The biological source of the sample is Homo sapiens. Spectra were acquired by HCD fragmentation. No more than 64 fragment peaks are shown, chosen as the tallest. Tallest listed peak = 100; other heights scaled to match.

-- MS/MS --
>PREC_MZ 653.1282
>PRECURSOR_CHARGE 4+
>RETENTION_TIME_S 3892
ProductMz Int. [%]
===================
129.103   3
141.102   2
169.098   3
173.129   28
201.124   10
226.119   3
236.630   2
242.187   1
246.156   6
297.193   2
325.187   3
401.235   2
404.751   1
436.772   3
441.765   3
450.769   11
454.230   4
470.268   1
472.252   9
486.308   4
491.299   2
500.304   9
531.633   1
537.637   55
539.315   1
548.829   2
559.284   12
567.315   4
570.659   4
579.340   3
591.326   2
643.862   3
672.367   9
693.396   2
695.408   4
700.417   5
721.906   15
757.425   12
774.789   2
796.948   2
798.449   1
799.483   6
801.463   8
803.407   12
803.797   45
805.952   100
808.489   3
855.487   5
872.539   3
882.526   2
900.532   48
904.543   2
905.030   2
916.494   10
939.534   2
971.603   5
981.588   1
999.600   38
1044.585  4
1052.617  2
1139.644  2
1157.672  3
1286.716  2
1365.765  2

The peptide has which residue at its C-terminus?
Arginine [R].

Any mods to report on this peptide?
No modifications to list.

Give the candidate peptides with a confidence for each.
SLSFRPIVVPAGVELKIMLSPEAR, 0.99

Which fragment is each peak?
246.156 -> y2, 472.252 -> y4, 236.630 -> y4^2+, 559.284 -> y5, 672.367 -> y6, 803.407 -> y7, 916.494 -> y8, 1044.585 -> y9, 1157.672 -> y10, 579.340 -> y10^2+, 1286.716 -> y11, 643.862 -> y11^2+, 693.396 -> y12^2+, 721.906 -> y13^2+, 757.425 -> y14^2+, 805.952 -> y15^2+, 537.637 -> y15^3+, 855.487 -> y16^2+, 570.659 -> y16^3+, 774.789 -> y21^3+, 803.797 -> y22^3+, 201.124 -> b2, 591.326 -> b5, 801.463 -> b7, 401.235 -> b7^2+, 900.532 -> b8, 450.769 -> b8^2+, 999.600 -> b9, 500.304 -> b9^2+, 548.829 -> b10^2+, 796.948 -> y15-H2O^2+, 882.526 -> b8-H2O, 441.765 -> b8-H2O^2+, 981.588 -> b9-H2O, 491.299 -> b9-H2O^2+, 173.129 -> a2, 872.539 -> a8, 971.603 -> a9, 141.102 -> int. PA-CO, 169.098 -> int. PA, 226.119 -> int. PAG, 242.187 -> int. LK, 325.187 -> int. VPAG, 454.230 -> int. PAGVE, 486.308 -> int. LKIM, 567.315 -> int. PAGVEL

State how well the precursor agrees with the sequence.
Theoretical m/z = 653.1266, thus error = +2.4 ppm.

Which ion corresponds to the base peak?
The peak at m/z 805.952 is y15^2+: the last 15 residues (PAGVELKIMLSPEAR), charge 2+.

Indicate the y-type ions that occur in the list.
y2, y4, y5, y6, y7, y8, y9, y10, y11, y12, y13, y14, y15, y16, y21 and y22.